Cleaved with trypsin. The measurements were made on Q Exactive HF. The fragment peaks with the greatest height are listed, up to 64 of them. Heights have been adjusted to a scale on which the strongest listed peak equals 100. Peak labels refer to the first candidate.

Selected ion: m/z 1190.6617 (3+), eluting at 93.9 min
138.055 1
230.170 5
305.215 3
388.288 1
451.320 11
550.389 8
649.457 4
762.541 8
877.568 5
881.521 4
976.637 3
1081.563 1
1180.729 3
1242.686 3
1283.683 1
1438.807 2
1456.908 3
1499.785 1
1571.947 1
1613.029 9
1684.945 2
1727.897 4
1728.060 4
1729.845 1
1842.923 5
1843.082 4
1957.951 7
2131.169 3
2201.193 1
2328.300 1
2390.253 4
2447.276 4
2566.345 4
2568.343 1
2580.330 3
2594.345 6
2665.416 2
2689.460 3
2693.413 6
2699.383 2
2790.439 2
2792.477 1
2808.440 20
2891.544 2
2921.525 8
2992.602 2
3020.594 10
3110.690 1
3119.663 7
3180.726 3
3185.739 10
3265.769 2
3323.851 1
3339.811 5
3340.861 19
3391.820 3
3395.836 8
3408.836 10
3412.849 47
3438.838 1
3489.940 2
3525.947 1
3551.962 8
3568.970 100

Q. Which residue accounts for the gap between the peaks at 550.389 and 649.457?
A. The observed gap, 99.068, agrees with the residue mass of valine (V), 99.068.

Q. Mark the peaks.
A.
- y1 +K[+304.2071], 451.320
- y2 +V, 550.389
- y3 +V, 649.457
- y4 +L, 762.541
- y5 +D, 877.568
- y6 +V, 976.637
- y8 +GF, 1180.729
- y9 +K[+304.2071], 1613.029
- y10 +D, 1728.060
- y11 +D, 1843.082
- y16, 2328.300
- y19 +PYT, 2689.460
- b8, 881.521
- b11 +PYT, 1242.686
- b13 +PV, 1438.807
- b16 +SSD, 1727.897
- b17 +D, 1842.923
- b18 +D, 1957.951
- b19 +K[+304.2071], 2390.253
- b20 +G, 2447.276
- b21 +F, 2594.345
- b22 +V, 2693.413
- b23 +D, 2808.440
- b24 +L, 2921.525
- b25 +V, 3020.594
- b26 +V, 3119.663
- y25-H2O, 3323.851
- b23-H2O, 2790.439
- a21, 2566.345
- a22, 2665.416
- a25, 2992.602
- tag ion, 305.215

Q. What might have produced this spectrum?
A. IDGNLVIRPYTPVSSDDDK[+304.2071]GFVDLVVK[+304.2071]
How sure: high